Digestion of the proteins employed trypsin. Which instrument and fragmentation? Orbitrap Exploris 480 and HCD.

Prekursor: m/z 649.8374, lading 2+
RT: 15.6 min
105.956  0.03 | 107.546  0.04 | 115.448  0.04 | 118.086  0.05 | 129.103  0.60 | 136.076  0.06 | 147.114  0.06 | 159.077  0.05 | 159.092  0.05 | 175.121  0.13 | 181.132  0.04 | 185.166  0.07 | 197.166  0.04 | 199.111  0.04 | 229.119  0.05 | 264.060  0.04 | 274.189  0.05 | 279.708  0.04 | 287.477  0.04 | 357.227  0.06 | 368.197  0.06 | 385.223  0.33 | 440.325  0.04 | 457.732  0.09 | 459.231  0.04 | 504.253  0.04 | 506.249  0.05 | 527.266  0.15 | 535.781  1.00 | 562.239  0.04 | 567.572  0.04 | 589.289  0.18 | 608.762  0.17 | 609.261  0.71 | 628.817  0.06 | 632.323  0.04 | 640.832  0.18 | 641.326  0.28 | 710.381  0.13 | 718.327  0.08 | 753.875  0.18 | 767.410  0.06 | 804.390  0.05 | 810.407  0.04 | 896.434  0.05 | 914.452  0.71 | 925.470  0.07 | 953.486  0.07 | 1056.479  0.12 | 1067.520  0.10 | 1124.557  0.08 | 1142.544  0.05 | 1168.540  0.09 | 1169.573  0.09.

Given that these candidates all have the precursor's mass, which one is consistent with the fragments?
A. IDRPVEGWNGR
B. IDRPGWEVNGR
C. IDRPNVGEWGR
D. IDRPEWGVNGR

Option A, IDRPVEGWNGR.

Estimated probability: 0.99
Peak labels: 159.09 is W immonium; 175.12 is y1; 229.12 is b2; 357.23 is a3; 368.20 is b3-NH3; 385.22 is b3; 457.73 is y8++; 527.27 is y9-NH3++; 535.78 is y9++; 589.29 is y5; 640.83 is precursor-H2O++; 641.33 is precursor-NH3++; 710.38 is b6; 718.33 is y6; 767.41 is b7; 896.43 is y8-H2O; 914.45 is y8; 953.49 is b8; 1067.52 is b9; 1124.56 is b10; 1168.54 is y10-NH3